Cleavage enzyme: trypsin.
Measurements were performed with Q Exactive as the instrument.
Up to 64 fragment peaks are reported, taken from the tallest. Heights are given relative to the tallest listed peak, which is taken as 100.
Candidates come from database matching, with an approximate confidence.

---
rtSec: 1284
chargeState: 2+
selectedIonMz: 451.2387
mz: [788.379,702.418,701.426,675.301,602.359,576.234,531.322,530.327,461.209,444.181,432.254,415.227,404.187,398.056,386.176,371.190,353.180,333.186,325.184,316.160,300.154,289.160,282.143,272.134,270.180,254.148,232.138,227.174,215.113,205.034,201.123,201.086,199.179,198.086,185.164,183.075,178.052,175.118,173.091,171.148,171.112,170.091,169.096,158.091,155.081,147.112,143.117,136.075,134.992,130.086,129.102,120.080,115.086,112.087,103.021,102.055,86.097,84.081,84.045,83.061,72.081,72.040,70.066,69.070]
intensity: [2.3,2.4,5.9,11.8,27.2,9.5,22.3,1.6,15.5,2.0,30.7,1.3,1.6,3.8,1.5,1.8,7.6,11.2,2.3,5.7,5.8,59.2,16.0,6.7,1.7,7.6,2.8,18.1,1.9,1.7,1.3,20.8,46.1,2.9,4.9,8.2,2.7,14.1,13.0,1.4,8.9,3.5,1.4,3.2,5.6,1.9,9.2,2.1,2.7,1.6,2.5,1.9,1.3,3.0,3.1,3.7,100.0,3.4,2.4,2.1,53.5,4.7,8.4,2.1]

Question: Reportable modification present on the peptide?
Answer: Yes, the peptide has deamidation on N6.

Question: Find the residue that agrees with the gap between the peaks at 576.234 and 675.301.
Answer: gap=99.067; residue=valine (V); residue mass=99.068

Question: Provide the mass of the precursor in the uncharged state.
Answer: Using (m/z − 1.00728) × 2, the mass is 900.463 Da.

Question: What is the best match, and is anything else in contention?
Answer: ILVDGN[+0.9840]NR - near certain

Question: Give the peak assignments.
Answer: imm. L/I 86.10; y2+ 289.16; imm. V 72.08; a2+ 199.18; b2+ 227.17; y4+ 461.21; y1+ 175.12; y6+ 675.30; y5+ 576.23; y2-NH3+ 272.13; y1-NH3+ 158.09; imm. R-NH3 112.09; y7+ 788.38; y4-NH3+ 444.18; y3+ 404.19; y3-H2O+ 386.18

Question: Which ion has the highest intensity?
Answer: You are looking at imm. L/I at m/z 86.097, which corresponds to the immonium ion of leucine or isoleucine.

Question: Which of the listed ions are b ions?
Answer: b2.